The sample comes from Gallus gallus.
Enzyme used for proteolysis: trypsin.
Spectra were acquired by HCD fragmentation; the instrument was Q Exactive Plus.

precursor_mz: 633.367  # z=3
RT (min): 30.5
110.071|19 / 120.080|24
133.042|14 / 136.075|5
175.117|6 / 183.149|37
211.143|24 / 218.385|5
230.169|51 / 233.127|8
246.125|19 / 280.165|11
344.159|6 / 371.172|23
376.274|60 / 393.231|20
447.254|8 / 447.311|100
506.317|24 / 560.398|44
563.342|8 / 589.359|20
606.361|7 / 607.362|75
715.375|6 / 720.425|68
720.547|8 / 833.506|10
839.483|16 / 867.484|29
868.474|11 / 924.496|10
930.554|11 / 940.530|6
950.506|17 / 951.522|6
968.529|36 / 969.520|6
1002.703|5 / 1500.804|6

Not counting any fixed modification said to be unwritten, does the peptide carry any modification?
Yes: a TMT 6/10/11-plex tag on the N-terminus, carbamidomethylation on C9 and a TMT 6/10/11-plex tag on K12.

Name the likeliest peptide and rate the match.
  [TMT6plex]-YLTPYTPIC[Carbamidomethyl]IAK[TMT6plex]: near certain, 99%

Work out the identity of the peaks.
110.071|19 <unknown> / 120.080|24 <unknown>
133.042|14 <imm C(cam)> / 136.075|5 <imm Y>
175.117|6 <unknown> / 183.149|37 <internal-PI-CO>
211.143|24 <internal-PI> / 218.385|5 <unknown>
230.169|51 <intact tag> / 233.127|8 <unknown>
246.125|19 <unknown> / 280.165|11 <unknown>
344.159|6 <unknown> / 371.172|23 <internal-PIC[Carbamidomethyl]>
376.274|60 <y1> / 393.231|20 <b1>
447.254|8 <unknown> / 447.311|100 <y2>
506.317|24 <b2> / 560.398|44 <y3>
563.342|8 <unknown> / 589.359|20 <b3-H2O>
606.361|7 <unknown> / 607.362|75 <b3>
715.375|6 <unknown> / 720.425|68 <y4>
720.547|8 <unknown> / 833.506|10 <y5>
839.483|16 <a5> / 867.484|29 <b5>
868.474|11 <unknown> / 924.496|10 <unknown>
930.554|11 <y6> / 940.530|6 <a6>
950.506|17 <b6-H2O> / 951.522|6 <unknown>
968.529|36 <b6> / 969.520|6 <unknown>
1002.703|5 <unknown> / 1500.804|6 <unknown>

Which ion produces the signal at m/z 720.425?
The peak at m/z 720.425 is y4: the last 4 residues (CIAK), charge 1+.

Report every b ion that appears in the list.
b1, b2, b3, b5 and b6.

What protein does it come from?
Xaa-Pro aminopeptidase 1 (XPNPEP1, A0A8V0ZD89), residues 308 to 319.